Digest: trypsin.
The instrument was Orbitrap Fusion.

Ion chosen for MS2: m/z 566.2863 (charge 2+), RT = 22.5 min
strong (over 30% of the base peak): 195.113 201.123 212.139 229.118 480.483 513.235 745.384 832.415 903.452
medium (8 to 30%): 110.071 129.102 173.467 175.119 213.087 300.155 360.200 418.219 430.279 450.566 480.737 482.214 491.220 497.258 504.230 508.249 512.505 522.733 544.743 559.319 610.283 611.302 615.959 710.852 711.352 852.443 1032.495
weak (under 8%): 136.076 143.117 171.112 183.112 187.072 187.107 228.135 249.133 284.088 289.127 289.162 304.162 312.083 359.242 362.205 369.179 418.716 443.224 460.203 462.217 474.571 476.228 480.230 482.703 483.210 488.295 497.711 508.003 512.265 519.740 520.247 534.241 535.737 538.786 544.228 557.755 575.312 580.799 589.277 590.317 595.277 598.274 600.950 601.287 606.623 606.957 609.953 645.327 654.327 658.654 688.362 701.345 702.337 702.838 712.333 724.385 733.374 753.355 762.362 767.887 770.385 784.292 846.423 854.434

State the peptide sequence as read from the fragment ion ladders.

Converting the precursor at m/z 566.2863 (2+) to neutral mass gives 1130.558 Da.

Stepping through the y ions from the C-terminus, beginning from water plus a proton (19.018):
y1 175.119: +156.101 = R
y3 359.242: +184.123 = a gap that fits A + L/I (order open)
y4 430.279: +71.037 = A
y5 559.319: +129.040 = E
y6 688.362: +129.043 = E
y7 745.384: +57.022 = G
y8 832.415: +87.031 = S
y9 903.452: +71.037 = A
y10 1032.495: +129.043 = E
Remainder from the last y ion to MH+: 99.07 = V

b ladder, starting at 1.007 for a proton, read from the N-terminus:
b2 229.118: +228.111 = a gap that fits D + L/I, or E + V, or M + P (order open)
b3 300.155: +71.037 = A

Combined: VEASGEEA[gap 184.123]R. These steps give only the mass of each gap.

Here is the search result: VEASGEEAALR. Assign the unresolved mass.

The gap of 184.123 is AL, calculated 184.121.
The peptide's calculated mass is 1130.557 Da.

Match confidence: firm
Explained peaks: {"y1": 175.119, "a2": 201.123, "b2": 229.118, "b3": 300.155, "y3": 359.242, "b4-H2O": 369.179, "y4": 430.279, "y9-H2O++": 443.224, "y5": 559.319, "y6": 688.362, "y7": 745.384, "y8": 832.415, "y9": 903.452, "y10": 1032.495}